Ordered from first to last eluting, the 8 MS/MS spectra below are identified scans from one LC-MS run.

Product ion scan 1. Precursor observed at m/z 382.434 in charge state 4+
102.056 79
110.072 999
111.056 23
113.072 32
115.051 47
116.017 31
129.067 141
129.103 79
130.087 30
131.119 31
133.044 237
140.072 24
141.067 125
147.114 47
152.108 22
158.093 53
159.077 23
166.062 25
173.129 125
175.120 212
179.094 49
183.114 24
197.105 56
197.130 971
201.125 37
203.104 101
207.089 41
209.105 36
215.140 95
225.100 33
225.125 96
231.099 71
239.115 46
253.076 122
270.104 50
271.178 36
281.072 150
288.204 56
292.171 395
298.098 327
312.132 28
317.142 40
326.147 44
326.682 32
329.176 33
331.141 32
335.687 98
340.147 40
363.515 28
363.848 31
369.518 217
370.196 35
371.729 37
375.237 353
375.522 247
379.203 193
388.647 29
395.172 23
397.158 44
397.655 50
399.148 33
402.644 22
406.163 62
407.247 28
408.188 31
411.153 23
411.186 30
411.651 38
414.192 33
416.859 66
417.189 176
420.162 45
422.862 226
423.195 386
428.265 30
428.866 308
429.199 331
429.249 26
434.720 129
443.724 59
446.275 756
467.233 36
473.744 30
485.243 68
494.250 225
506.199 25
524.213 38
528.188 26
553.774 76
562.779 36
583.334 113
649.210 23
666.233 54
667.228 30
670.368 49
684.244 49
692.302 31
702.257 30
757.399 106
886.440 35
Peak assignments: 175.120 y1 +R, 288.204 y2 +L, 375.237 y3 +S, 446.275 y4 +A, 583.334 y5 +H, 292.171 y5^2+, 670.368 y6 +S, 335.687 y6^2+, 757.399 y7 +S, 379.203 y7^2+, 886.440 y8 +Q[+0.9840], 443.724 y8^2+, 494.250 y9^2+ +T, 562.779 y10^2+ +H, 375.522 y10^3+, 428.866 y11^3+ +C[+57.0215], 158.093 y1-NH3, 271.178 y2-NH3, 428.265 y4-H2O, 429.249 y4-NH3, 326.682 y6-H2O^2+, 370.196 y7-H2O^2+, 434.720 y8-H2O^2+, 485.243 y9-H2O^2+, 553.774 y10-H2O^2+, 225.125 b2-H2O, 312.132 b5-H2O^2+, 102.056 a1, 215.140 a2, 141.067 AS-H2O internal, 159.077 AS internal, 173.129 SL-CO internal, 183.114 SL-H2O internal, 197.105 SH-CO internal, 201.125 SL internal, 203.104 TQ[+0.9840]-CO internal, 207.089 SH-H2O internal, 209.105 HA internal, 225.100 SH internal, 231.099 TQ[+0.9840] internal, 239.115 HT internal, 270.104 C[+57.0215]H-CO internal, 298.098 C[+57.0215]H internal, 399.148 C[+57.0215]HT internal, 411.186 LC[+57.0215]H internal, 528.188 C[+57.0215]HTQ[+0.9840] internal, 110.072 imm. H, 133.044 imm. C(cam), 429.199 y11^3+ isotope
Peptide call: ELC[+57.0215]HTQ[+0.9840]SSHASLR
Conf.: high
Close rivals: none close
Matched intensity: 63%; Backbone bonds with an ion: 11 of 12; Measured neutral mass: 1525.707 Da; Residues the ladder does not order: E1-L2

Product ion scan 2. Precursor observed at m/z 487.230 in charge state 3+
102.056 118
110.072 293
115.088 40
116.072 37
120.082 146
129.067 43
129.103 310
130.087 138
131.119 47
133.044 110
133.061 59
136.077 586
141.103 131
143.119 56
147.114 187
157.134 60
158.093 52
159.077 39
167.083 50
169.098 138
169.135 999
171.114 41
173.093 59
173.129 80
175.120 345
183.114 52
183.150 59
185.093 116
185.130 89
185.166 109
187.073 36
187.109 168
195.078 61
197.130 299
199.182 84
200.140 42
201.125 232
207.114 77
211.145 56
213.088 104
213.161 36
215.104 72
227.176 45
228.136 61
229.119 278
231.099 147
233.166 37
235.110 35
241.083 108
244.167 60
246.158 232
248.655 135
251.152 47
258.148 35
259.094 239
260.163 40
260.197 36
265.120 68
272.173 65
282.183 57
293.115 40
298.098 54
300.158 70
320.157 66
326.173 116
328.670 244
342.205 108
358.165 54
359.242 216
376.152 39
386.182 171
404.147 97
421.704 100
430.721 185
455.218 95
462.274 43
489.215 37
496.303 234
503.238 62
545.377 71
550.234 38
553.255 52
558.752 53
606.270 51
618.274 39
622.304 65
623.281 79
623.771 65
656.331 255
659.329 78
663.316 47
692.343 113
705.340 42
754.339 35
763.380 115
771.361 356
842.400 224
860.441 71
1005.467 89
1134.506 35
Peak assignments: 175.120 y1 +R, 246.158 y2 +A, 359.242 y3 +L, 496.303 y4 +H, 248.655 y4^2+, 656.331 y5 +C[+57.0215], 328.670 y5^2+, 771.361 y6 +N[+0.9840], 386.182 y6^2+, 842.400 y7 +A, 421.704 y7^2+, 1005.467 y8 +Y, 503.238 y8^2+, 1134.506 y9 +E, 197.130 b2 +PV, 326.173 b3 +E, 455.218 b4 +E, 158.093 y1-NH3, 320.157 y5-NH3^2+, 754.339 y6-NH3, 558.752 y9-H2O^2+, 623.771 y10-NH3^2+, 169.135 a2, 157.134 LA-CO internal, 159.077 AN[+0.9840]-CO internal, 185.130 LA internal, 187.073 AN[+0.9840] internal, 201.125 VE-CO internal, 207.114 YA-CO internal, 229.119 VE internal, 231.099 EE-CO internal, 235.110 YA internal, 241.083 EE-H2O internal, 251.152 HL internal, 259.094 EE internal, 265.120 EY-CO internal, 293.115 EY internal, 298.098 C[+57.0215]H internal, 358.165 VEE internal, 102.056 imm. E, 110.072 imm. H, 133.044 imm. C(cam), 136.077 imm. Y
Peptide call: PVEEYAN[+0.9840]C[+57.0215]HLAR
Conf.: high
Close rivals: none close
Matched intensity: 62%; Backbone bonds with an ion: 10 of 11; Measured neutral mass: 1458.668 Da; Residues the ladder does not order: P1-V2

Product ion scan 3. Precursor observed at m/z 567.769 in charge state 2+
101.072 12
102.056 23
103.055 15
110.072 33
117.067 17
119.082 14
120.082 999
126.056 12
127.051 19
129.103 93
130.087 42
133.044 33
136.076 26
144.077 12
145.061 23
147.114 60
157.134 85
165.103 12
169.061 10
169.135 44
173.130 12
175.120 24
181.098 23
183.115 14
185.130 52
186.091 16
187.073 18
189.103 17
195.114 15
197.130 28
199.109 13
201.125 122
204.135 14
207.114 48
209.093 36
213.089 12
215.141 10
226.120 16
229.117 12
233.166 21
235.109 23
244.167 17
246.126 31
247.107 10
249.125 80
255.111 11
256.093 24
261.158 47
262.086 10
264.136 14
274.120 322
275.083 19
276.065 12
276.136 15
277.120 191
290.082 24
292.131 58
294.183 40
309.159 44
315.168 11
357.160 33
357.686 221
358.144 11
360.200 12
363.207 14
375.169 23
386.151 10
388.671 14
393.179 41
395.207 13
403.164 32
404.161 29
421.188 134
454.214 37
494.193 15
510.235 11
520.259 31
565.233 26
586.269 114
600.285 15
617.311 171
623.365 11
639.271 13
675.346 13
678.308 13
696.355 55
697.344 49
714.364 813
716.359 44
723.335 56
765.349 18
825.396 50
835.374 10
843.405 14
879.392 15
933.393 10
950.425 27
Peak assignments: 147.114 y1 +K, 261.158 y2 +N, 421.188 y3 +C[+57.0215], 520.259 y4 +V, 617.311 y5 +P, 309.159 y5^2+, 714.364 y6 +P, 357.686 y6^2+, 843.405 y7 +Q[+0.9840], 145.061 b2 +GS, 292.131 b3 +F, 129.103 y1-H2O, 130.087 y1-NH3, 404.161 y3-NH3, 600.285 y5-NH3, 697.344 y6-NH3, 127.051 b2-H2O, 274.120 b3-H2O, 403.164 b4-H2O, 117.067 a2, 264.136 a3, 169.135 PV-CO internal, 195.114 PP internal, 197.130 PV internal, 207.114 SF-CO internal, 235.109 SF internal, 249.125 FQ[+0.9840]-CO internal, 275.083 C[+57.0215]N internal, 277.120 FQ[+0.9840] internal, 294.183 PPV internal, 357.160 PVC[+57.0215] internal, 454.214 PPVC[+57.0215] internal, 120.082 imm. F, 133.044 imm. C(cam)
Peptide call: GSFQ[+0.9840]PPVC[+57.0215]NK
Conf.: high
Close rivals: none close
Matched intensity: 72%; Backbone bonds with an ion: 8 of 9; Measured neutral mass: 1133.523 Da; Residues the ladder does not order: G1-S2

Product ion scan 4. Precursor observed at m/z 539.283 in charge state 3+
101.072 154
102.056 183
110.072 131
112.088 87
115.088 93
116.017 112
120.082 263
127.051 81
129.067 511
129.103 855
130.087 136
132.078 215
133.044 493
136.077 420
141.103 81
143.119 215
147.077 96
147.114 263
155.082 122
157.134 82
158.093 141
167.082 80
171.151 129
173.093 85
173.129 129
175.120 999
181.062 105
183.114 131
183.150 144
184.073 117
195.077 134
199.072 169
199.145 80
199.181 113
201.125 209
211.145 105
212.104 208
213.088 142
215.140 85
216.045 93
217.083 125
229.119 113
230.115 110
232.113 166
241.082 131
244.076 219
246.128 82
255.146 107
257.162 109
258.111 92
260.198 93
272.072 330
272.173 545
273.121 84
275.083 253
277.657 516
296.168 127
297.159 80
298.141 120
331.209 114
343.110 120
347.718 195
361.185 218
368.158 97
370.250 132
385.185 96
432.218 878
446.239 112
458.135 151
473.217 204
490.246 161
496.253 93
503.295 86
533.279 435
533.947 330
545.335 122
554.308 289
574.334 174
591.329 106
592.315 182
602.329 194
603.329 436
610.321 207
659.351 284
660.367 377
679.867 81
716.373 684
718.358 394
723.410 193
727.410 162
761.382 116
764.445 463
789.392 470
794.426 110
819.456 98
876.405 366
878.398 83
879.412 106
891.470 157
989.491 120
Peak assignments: 175.120 y1 +R, 361.185 y3 +AD, 432.218 y4 +A, 602.329 y6 +GI, 659.351 y7 +G, 716.373 y8 +G, 876.405 y9 +C[+57.0215], 989.491 y10 +L, 679.867 y14^2+, 258.111 b2 +QE, 158.093 y1-NH3, 273.121 y2-NH3, 241.082 b2-NH3, 368.158 b4-H2O, 496.253 b5-H2O, 610.321 b6-NH3, 723.410 b7-NH3, 101.072 a1, 230.115 a2, 533.279 prec-H2O^3+, 257.162 GAK internal, 275.083 C[+57.0215]GG internal, 370.250 GAKL internal, 102.056 imm. E, 112.088 imm. R-NH3, 133.044 imm. C(cam)
Peptide call: QEGAKLLC[+57.0215]GGGIAADR
Conf.: high
Close rivals: none close
Matched intensity: 33%; Backbone bonds with an ion: 9 of 15; Measured neutral mass: 1614.827 Da; Residues the ladder does not order: Q1-E2, G3-L6, G11-I12, A14-D15

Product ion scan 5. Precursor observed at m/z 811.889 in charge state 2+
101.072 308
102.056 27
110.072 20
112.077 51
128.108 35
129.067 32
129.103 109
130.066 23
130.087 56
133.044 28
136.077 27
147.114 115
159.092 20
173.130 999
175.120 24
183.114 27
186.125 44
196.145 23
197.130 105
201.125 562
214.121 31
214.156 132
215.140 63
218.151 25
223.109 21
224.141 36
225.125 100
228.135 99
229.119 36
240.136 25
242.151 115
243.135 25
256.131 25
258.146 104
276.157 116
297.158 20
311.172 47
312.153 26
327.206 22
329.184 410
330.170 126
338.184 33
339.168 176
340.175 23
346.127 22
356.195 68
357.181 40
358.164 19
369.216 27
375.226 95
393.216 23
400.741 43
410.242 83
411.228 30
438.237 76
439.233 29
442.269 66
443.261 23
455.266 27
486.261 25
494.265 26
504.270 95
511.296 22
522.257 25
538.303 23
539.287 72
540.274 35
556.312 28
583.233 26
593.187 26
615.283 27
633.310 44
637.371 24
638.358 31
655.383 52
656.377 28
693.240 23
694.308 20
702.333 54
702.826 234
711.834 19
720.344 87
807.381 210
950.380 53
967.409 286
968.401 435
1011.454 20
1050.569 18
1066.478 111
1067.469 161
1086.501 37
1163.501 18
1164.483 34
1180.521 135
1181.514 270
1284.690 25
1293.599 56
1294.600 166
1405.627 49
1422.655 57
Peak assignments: 147.114 y1 +K, 276.157 y2 +E, 375.226 y3 +V, 504.270 y4 +E, 633.310 y5 +E, 720.344 y6 +S, 807.381 y7 +S, 967.409 y8 +C[+57.0215], 1066.478 y9 +V, 1181.514 y10 +N[+0.9840], 1294.600 y11 +L, 1422.655 y12 +Q, 711.834 y12^2+, 201.125 b2 +TV, 329.184 b3 +Q, 442.269 b4 +L, 129.103 y1-H2O, 130.087 y1-NH3, 258.146 y2-H2O, 486.261 y4-H2O, 702.333 y6-H2O, 950.380 y8-NH3, 1163.501 y10-H2O, 1164.483 y10-NH3, 1405.627 y12-NH3, 702.826 y12-H2O^2+, 183.114 b2-H2O, 311.172 b3-H2O, 312.153 b3-NH3, 539.287 b5-H2O, 540.274 b5-NH3, 638.358 b6-H2O, 173.130 a2, 214.156 QL-CO internal, 228.135 VQ internal, 229.119 LN[+0.9840] internal, 242.151 QL internal, 346.127 SEE internal, 357.181 QLN[+0.9840] internal, 358.164 EEV internal, 101.072 imm. Q, 102.056 imm. E, 133.044 imm. C(cam)
Peptide call: TVQLN[+0.9840]VC[+57.0215]SSEEVEK
Conf.: high
Close rivals: none close
Matched intensity: 66%; Backbone bonds with an ion: 12 of 13; Measured neutral mass: 1621.763 Da; Residues the ladder does not order: T1-V2

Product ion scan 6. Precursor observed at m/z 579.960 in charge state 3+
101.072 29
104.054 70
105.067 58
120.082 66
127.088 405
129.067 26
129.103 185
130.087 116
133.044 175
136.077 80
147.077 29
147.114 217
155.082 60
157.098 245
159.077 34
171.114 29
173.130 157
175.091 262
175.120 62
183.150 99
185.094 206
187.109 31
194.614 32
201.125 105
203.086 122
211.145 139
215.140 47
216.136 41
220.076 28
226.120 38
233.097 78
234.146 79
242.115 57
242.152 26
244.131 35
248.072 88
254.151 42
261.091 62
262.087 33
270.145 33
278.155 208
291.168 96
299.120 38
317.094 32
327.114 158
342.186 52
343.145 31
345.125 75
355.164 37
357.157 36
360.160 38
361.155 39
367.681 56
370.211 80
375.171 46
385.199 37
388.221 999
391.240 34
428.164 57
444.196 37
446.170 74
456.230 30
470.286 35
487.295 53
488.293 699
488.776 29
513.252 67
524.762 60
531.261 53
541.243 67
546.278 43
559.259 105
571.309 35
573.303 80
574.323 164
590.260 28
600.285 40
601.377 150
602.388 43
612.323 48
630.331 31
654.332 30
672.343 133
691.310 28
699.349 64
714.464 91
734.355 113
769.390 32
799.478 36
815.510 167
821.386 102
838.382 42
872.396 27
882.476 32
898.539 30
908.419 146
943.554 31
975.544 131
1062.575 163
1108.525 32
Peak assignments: 147.114 y1 +K, 234.146 y2 +S, 291.168 y3 +G, 388.221 y4 +P, 194.614 y4^2+, 487.295 y5 +V, 574.323 y6 +S, 734.355 y7 +C[+57.0215], 367.681 y7^2+, 821.386 y8 +S, 908.419 y9 +S, 203.086 b2 +AM, 361.155 b4 +GT, 531.261 b6 +LG, 630.331 b7 +V, 129.103 y1-H2O, 130.087 y1-NH3, 216.136 y2-H2O, 370.211 y4-H2O, 343.145 b4-H2O, 456.230 b5-H2O, 513.252 b6-H2O, 612.323 b7-H2O, 699.349 b8-H2O, 175.091 a2, 226.120 GVS-H2O internal, 242.115 PGS internal, 244.131 GVS internal, 254.151 VPG internal, 444.196 C[+57.0215]SVP internal, 104.054 imm. M, 133.044 imm. C(cam)
Peptide call: AMGTLGVSLSSC[+57.0215]SVPGSK
Conf.: high
Close rivals: none close
Matched intensity: 40%; Backbone bonds with an ion: 13 of 17; Measured neutral mass: 1736.858 Da; Residues the ladder does not order: A1-M2, G3-T4, L5-G6, S8-L9
Apparently also in the isolation window: PSC[+57.0215]TIIPLMK, 2+, precursor 580.32. Ions: 185.094 b2, 278.155 y2, 345.125 b3, 391.240 y3, 446.170 b4, 488.293 y4, 559.259 b5, 601.377 y5, 672.343 b6, 714.464 y6, 815.510 y7, 882.476 b8, 975.544 y8, 1062.575 y9

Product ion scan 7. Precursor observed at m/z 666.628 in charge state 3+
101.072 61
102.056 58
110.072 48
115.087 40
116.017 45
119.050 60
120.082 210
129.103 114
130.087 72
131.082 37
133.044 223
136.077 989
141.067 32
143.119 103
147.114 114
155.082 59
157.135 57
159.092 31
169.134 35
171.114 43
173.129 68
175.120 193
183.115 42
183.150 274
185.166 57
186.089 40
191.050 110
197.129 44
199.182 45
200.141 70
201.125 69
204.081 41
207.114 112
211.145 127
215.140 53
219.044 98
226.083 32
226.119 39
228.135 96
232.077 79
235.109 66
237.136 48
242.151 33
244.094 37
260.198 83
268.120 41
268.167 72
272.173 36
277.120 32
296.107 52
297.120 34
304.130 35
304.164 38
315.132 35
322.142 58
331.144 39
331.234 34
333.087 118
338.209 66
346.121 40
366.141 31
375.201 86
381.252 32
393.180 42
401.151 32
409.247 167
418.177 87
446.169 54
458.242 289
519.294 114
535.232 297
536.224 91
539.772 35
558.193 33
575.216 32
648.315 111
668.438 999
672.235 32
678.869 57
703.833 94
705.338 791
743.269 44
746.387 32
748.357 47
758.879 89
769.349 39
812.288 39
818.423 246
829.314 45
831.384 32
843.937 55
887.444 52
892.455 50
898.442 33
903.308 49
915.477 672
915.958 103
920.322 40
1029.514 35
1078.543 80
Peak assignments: 175.120 y1 +R, 304.164 y2 +E, 375.201 y3 +A, 535.232 y4 +C[+57.0215], 268.120 y4^2+, 648.315 y5 +I, 705.338 y6 +G, 818.423 y7 +L, 915.477 y8 +P, 458.242 y8^2+, 1078.543 y9 +Y, 539.772 y9^2+, 333.087 b3 +GC[+57.0215]N[+0.9840], 446.169 b4 +I, 575.216 b5 +E, 920.322 b8 +NAC[+57.0215], 898.442 y8-NH3, 558.193 b5-NH3, 672.235 b6-NH3, 743.269 b7-NH3, 903.308 b8-NH3, 418.177 a4, 143.119 LG-CO internal, 171.114 LG internal, 183.150 PL-CO internal, 186.089 NA internal, 204.081 AC[+57.0215]-CO internal, 211.145 PL internal, 226.083 EN-H2O internal, 232.077 AC[+57.0215] internal, 244.094 EN internal, 268.167 PLG internal, 297.120 ENA-H2O internal, 315.132 ENA internal, 331.144 GIC[+57.0215] internal, 346.121 NAC[+57.0215] internal, 381.252 PLGI internal, 102.056 imm. E, 133.044 imm. C(cam), 136.077 imm. Y
Peptide call: GC[+57.0215]N[+0.9840]IENAC[+57.0215]YPLGIC[+57.0215]AER
Conf.: high
Close rivals: none close
Matched intensity: 55%; Backbone bonds with an ion: 12 of 16; Measured neutral mass: 1996.862 Da; Residues the ladder does not order: G1-N3, N6-C8

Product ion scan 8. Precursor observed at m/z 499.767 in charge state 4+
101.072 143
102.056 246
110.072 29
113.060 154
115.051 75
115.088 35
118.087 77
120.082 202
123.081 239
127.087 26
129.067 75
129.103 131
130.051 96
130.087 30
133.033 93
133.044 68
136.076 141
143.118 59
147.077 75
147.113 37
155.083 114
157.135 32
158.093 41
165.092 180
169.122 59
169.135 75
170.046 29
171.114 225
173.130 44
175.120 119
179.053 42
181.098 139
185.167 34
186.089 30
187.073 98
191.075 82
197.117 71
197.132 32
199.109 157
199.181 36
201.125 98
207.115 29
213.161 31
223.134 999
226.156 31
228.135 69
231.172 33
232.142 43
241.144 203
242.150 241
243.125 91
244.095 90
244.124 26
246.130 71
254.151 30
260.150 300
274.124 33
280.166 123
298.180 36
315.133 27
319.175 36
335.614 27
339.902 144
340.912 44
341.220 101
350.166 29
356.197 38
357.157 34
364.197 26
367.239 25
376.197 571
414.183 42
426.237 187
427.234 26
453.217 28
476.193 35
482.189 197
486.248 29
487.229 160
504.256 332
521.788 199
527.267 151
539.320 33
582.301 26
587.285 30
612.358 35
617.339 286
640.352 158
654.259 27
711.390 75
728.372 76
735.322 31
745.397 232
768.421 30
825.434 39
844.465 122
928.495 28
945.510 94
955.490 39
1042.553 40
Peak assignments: 175.120 y1 +R, 232.142 y2 +G, 319.175 y3 +S, 376.197 y4 +G, 504.256 y5 +Q, 617.339 y6 +L, 745.397 y7 +Q, 844.465 y8 +V, 945.510 y9 +T, 521.788 y10^2+ +P, 155.083 b2 +GP, 254.151 b3 +V, 414.183 b4 +C[+57.0215], 527.267 b5 +L, 640.352 b6 +L, 711.390 b7 +A, 825.434 b9 +GG, 158.093 y1-NH3, 486.248 y5-H2O, 487.229 y5-NH3, 728.372 y7-NH3, 364.197 y7-H2O^2+, 928.495 y9-NH3, 127.087 a2, 226.156 a3, 612.358 a6, 186.089 AGG internal, 242.150 LAG internal, 244.095 GGE internal, 280.166 PTV-H2O internal, 298.180 PTV internal, 315.133 AGGE internal, 341.220 VQL internal, 426.237 PTVQ internal, 427.234 QLQG internal, 539.320 PTVQL internal, 101.072 imm. Q, 102.056 imm. E, 133.044 imm. C(cam)
Peptide call: GPVC[+57.0215]LLAGGEPTVQLQGSGR
Conf.: high
Close rivals: none close
Matched intensity: 44%; Backbone bonds with an ion: 17 of 19; Measured neutral mass: 1995.039 Da; Residues the ladder does not order: G1-P2

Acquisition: The sample comes from Homo sapiens. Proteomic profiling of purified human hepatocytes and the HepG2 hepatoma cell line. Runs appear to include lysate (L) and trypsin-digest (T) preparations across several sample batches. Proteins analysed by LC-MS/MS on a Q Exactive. The sample: method: Q Exactive, LC-MS/MS. For digestion, trypsin was used. Ions fragmented via HCD.